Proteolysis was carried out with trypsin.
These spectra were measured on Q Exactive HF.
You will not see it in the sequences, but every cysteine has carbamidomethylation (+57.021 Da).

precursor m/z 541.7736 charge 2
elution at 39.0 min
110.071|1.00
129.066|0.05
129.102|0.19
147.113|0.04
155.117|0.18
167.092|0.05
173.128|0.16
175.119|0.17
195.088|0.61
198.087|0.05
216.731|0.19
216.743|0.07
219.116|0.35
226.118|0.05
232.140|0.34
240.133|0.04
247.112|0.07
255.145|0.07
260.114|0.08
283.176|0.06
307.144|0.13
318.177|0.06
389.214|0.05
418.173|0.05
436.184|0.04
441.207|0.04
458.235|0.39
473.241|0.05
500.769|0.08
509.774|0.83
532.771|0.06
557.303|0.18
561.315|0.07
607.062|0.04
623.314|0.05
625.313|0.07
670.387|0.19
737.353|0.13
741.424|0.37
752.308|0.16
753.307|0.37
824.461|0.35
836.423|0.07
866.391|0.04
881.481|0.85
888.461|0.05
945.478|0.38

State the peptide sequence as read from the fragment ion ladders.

Neutral mass 1081.533 Da (precursor m/z 541.7736, 2+).

y series, read from the C-terminus, beginning at water plus a proton (19.018):
y1 175.119: +156.101 = R
y2 232.140: +57.021 = G
y4 458.235: +226.095 = perhaps E + P (order unknown)
y5 557.303: +99.068 = V
y6 670.387: +113.084 = L/I
y7 741.424: +71.037 = A
y8 888.461: +147.037 = M(+15.99)
y9 945.478: +57.017 = G
End of the y ladder to MH+: 137.06 = H

b ladder from the N-terminus, baseline proton = 1.007:
b2 195.088: +194.081 = perhaps G + H (order unknown)
b ion 625.313: +430.225 = a stretch that the mass alone does not identify

Sequence with mass gaps: HGM(ox)ALV[226.095 Da]GR. Any L could be I.

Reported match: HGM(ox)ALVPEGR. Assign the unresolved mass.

- PE: calculated 226.095, observed 226.095
Total: 1081.534 Da calculated, 1081.533 Da from the precursor.

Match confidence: confident
Peak labels: 175.119 is y(1), 232.140 is y(2), 458.235 is y(4), 557.303 is y(5), 670.387 is y(6), 741.424 is y(7), 888.461 is y(8), 945.478 is y(9), 473.241 is y(9) 2+, 195.088 is b(2), 625.313 is b(6), 441.207 is y(4)-NH3, 824.461 is y(8)-CH4SO, 881.481 is y(9)-CH4SO, 561.315 is b(6)-CH4SO, 167.092 is a(2), 509.774 is parent-CH4SO 2+, 532.771 is parent-H2O 2+, 110.071 is immonium H